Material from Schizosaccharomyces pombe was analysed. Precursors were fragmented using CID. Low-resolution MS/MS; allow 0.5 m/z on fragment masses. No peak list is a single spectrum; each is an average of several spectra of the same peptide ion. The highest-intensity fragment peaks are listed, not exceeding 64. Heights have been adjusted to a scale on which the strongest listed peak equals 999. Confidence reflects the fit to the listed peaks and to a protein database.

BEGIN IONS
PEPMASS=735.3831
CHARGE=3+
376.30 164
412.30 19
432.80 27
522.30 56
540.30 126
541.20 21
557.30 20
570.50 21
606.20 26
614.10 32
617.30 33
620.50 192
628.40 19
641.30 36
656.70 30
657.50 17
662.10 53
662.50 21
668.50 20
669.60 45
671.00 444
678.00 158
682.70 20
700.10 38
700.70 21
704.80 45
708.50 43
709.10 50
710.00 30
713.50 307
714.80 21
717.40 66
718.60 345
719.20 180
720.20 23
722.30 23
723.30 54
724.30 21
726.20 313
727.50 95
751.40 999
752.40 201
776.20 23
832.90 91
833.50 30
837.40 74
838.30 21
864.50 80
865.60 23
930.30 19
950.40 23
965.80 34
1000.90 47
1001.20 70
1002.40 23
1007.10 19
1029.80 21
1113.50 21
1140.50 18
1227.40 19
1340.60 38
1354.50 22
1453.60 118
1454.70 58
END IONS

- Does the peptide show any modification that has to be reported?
  No, none to report.

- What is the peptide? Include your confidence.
  GDDHVVVDYINLIPNPPAAGK
Estimated confidence: confident, 99%
Alternative assignments: none close

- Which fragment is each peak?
  376.30 [y8²⁺]; 432.80 [y9²⁺]; 522.30 [y6-H2O]; 540.30 [y6]; 541.20 [y6+i]; 557.30 [b10²⁺]; 671.00 [b12²⁺]; 678.00 [y19³⁺]; 718.60 [b13-H2O²⁺]; 719.20 [b13-NH3²⁺]; 722.30 [b7]; 727.50 [b13²⁺]; 751.40 [y8]; 752.40 [y8+i]; 832.90 [b15²⁺]; 837.40 [b8]; 838.30 [b8+i]; 864.50 [y9]; 865.60 [y9+i]; 1001.20 [b19²⁺]; 1113.50 [b10]; 1340.60 [b12]; 1453.60 [b13]; 1454.70 [b13+i]

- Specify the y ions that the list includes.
  y6, y8, y9 and y19.

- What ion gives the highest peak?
  Ion y8 is the peak at m/z 751.40: the last 8 residues (PNPPAAGK), charge 1+.

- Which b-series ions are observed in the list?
  b7, b8, b10, b12, b13, b15 and b19.

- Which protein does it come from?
  Phosphatidylglycerol/phosphatidylinositol transfer protein (npc2, Q9C0X9), residues 59 to 79.